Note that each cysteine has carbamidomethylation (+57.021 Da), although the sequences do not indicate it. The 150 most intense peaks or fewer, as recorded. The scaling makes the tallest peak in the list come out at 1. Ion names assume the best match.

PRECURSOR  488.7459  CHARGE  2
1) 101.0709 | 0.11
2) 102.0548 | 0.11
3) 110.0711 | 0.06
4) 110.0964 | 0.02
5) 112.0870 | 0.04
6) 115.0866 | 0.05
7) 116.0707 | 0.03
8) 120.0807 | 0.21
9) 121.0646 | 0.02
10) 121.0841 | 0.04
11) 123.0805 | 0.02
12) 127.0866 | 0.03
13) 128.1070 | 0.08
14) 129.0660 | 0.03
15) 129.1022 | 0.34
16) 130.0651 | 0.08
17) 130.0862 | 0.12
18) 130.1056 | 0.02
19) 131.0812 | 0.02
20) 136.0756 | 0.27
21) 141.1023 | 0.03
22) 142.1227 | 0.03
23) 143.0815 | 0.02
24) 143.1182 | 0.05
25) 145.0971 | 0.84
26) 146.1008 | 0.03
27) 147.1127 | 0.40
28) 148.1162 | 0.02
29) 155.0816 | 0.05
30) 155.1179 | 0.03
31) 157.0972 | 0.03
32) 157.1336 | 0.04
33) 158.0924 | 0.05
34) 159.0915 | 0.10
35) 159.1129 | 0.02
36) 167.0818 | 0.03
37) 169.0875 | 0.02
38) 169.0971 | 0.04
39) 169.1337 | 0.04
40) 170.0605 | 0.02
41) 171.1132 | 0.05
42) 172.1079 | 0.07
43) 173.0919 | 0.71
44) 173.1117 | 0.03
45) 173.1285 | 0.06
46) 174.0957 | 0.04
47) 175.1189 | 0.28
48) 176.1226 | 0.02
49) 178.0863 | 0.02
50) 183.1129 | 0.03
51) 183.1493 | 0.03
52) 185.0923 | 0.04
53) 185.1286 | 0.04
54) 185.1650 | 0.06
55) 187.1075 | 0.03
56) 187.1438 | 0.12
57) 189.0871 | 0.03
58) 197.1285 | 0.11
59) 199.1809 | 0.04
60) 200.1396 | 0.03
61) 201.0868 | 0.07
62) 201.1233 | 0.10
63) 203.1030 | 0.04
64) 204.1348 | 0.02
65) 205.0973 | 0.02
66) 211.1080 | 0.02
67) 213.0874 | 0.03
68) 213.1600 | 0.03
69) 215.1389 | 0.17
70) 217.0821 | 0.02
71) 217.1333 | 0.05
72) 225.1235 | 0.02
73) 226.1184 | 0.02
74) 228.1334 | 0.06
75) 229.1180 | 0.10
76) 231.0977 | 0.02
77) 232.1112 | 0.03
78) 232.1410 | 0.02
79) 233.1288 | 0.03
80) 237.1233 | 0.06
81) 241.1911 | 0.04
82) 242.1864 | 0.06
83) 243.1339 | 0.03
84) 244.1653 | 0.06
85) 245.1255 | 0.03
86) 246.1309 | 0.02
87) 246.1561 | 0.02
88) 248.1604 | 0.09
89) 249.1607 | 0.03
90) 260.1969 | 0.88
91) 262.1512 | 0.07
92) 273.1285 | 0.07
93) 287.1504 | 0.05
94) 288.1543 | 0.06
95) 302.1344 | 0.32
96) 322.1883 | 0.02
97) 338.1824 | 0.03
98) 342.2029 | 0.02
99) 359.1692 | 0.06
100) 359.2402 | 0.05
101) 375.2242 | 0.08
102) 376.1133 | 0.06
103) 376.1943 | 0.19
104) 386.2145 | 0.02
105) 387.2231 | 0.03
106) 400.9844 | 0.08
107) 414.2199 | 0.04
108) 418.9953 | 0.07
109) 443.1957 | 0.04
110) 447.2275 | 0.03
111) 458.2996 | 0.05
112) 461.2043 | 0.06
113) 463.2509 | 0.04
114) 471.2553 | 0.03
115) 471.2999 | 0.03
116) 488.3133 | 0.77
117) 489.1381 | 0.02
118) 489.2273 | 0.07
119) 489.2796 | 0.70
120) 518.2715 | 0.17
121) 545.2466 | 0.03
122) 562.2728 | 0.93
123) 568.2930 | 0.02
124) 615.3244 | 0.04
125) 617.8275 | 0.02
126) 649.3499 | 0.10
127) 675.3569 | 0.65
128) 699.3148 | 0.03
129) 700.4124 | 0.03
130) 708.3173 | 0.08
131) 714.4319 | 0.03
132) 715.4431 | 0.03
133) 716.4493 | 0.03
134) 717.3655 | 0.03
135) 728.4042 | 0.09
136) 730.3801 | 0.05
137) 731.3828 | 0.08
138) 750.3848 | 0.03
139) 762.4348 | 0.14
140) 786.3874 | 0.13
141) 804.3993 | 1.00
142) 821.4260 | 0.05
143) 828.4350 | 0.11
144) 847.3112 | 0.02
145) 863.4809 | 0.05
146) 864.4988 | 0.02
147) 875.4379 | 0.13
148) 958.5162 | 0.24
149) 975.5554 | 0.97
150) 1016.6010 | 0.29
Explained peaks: imm E at 102.0548, imm R-NH3 at 112.0870, a2 at 145.0971, a2 iso1 at 146.1008, b2-H2O at 155.0816, y1-NH3 at 158.0924, imm W at 159.0915, b2 at 173.0919, b2 iso1 at 174.0957, y1 at 175.1189, y1 iso1 at 176.1226, int AE at 201.0868, int EI-CO at 215.1389, int EI-H2O at 225.1235, int EI at 243.1339, y2-NH3 at 245.1255, y2 at 262.1512, y4-NH3 2+ at 273.1285, b3 at 302.1344, y5 2+ at 338.1824, y3-NH3 at 359.1692, y3 at 376.1943, y4-NH3 at 545.2466, y4 at 562.2728, y5 at 675.3569, y6-H2O at 786.3874, y6 at 804.3993, y7 at 875.4379
Peptide call: TAEIWNSR
How sure: near certain, 99%
Modifications: none
Chemical formula: C42H65N13O14
Calculated mass: 975.4774 Da
Cleavages seen: 7 of 7
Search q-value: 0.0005
Precursor neutral mass: 975.477 Da

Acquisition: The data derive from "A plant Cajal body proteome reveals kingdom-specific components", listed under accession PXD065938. Sampled organism(s): Nicotiana benthamiana. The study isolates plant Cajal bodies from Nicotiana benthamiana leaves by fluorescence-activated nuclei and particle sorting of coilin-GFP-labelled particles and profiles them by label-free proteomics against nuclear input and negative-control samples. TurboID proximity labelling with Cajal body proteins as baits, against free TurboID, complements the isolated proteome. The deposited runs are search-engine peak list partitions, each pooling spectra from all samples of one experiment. Recorded for this sample: material: leaf nuclear fractions and isolated Cajal bodies; extract: fluorescence-activated sorted nuclei and particles, crosslink reversed; method: label-free, Orbitrap Exploris 480, top20 HCD; pooled peak list. Cleavage enzyme: trypsin. Fragments with a clear isotope pattern were recalculated as singly charged ions.